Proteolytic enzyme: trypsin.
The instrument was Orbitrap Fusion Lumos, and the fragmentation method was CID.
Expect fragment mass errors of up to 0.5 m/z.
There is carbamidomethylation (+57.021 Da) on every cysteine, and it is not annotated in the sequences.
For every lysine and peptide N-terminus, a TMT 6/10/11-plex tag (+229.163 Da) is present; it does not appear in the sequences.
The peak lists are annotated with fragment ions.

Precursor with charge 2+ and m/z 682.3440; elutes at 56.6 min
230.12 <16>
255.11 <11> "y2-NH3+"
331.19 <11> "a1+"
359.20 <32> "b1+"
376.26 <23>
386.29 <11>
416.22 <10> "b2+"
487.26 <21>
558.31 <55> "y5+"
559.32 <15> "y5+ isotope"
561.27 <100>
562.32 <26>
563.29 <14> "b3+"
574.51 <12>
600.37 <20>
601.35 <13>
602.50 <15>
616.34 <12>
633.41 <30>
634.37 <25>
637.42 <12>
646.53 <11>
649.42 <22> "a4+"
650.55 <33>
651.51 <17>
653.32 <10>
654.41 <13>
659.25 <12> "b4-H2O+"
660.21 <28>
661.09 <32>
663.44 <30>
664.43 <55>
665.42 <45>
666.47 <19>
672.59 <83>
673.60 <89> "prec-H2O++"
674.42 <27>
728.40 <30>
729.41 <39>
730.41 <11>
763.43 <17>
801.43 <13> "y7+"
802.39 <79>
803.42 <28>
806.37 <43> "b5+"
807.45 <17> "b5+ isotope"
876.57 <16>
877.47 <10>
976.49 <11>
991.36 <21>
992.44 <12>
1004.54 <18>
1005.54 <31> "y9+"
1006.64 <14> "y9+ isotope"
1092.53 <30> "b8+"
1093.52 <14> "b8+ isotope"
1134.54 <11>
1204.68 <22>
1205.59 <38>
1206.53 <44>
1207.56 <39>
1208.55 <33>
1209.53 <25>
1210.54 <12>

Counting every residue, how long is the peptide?
Its length is 10 residues.

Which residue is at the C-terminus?
Arginine, R.

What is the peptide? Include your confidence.
EGFNETGQPR
Estimated confidence: near certain
Runners-up: nothing close

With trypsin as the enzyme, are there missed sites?
Count: 0.

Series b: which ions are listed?
b1, b2, b3, b5 and b8.

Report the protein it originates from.
Amidase enhancer-like (Synpcc7942_1045, Q31PE4), residues 364 to 373 (other genes whose proteins hold it: 1).

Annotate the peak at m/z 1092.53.
At m/z 1092.53: b8+, corresponding to the first 8 residues (EGFNETGQ), charge 1+.